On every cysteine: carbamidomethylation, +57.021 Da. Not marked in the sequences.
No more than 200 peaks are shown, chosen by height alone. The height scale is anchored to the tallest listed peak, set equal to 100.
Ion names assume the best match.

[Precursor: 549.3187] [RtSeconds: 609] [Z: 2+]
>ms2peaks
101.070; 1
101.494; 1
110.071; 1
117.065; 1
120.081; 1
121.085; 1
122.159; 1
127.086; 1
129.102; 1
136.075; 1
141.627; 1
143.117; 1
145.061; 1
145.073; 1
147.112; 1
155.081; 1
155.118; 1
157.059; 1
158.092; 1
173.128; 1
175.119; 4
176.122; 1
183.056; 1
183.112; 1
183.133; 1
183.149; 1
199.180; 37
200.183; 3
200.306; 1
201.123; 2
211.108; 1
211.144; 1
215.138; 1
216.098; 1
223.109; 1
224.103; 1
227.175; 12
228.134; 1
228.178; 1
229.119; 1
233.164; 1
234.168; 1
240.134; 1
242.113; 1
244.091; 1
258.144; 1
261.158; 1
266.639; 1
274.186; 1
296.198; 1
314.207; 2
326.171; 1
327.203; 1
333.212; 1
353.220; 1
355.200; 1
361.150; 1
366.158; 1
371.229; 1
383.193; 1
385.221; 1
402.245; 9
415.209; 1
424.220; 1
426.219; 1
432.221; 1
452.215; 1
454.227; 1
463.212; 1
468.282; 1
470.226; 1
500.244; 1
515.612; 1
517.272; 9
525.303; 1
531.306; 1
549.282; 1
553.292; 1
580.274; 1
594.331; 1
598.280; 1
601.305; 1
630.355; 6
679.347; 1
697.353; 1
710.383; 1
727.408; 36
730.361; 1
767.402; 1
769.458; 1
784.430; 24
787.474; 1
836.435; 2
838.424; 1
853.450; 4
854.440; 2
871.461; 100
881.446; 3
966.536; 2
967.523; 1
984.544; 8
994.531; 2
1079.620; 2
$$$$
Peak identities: y_1 at 175.12 | y_2 at 274.19 | y_3 at 402.25 | y_4 at 517.27 | y_5 at 630.36 | y_6 at 727.41 | y_7 at 784.43 | y_8 at 871.46 | y_9 at 984.54 | b_2 at 227.18 | b_3 at 314.21 | b_4 at 371.23 | b_5 at 468.28 | y_1-NH3 at 158.09 | y_3-NH3 at 385.22 | y_4-NH3 at 500.24 | y_6-NH3 at 710.38 | y_6-H2O²⁺ at 355.20 | y_7-NH3 at 767.40 | y_8-H2O at 853.45 | y_8-NH3 at 854.44 | y_9-H2O at 966.54 | y_9-NH3 at 967.52 | b_3-H2O at 296.20 | b_4-H2O at 353.22 | a_2 at 199.18 | int SG-CO at 117.07 | int GP-CO at 127.09 | int SG at 145.06 | int GP at 155.08 | int LS-CO at 173.13 | int LS-H2O at 183.11 | int PL-CO at 183.15 | int LS at 201.12 | int PL at 211.14 | int DQ-CO at 216.10 | int SGP-H2O at 224.10 | int QV at 228.13 | int LD at 229.12 | int LSG-H2O at 240.13 | int SGP at 242.11 | int DQ at 244.09 | int LSG at 258.14 | int PLD at 326.17 | int GPLD at 383.19 | int PLDQ at 454.23 | immonium Q at 101.07 | y_1 iso1 at 176.12 | a_2 iso1 at 200.18 | b_2 iso1 at 228.18
Candidates:
#1 LLSGPLDQVR, 99%
Mods: none; Molecular formula: C48H84N14O15; Mass error: -1.1 ppm; Explained intensity: 91%; Cleavages seen: 9 of 9; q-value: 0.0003

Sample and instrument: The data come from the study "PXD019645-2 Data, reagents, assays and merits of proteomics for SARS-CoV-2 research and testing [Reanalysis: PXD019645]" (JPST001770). The protease here was trypsin. The experiment used Orbitrap Fusion Lumos as its mass spectrometer.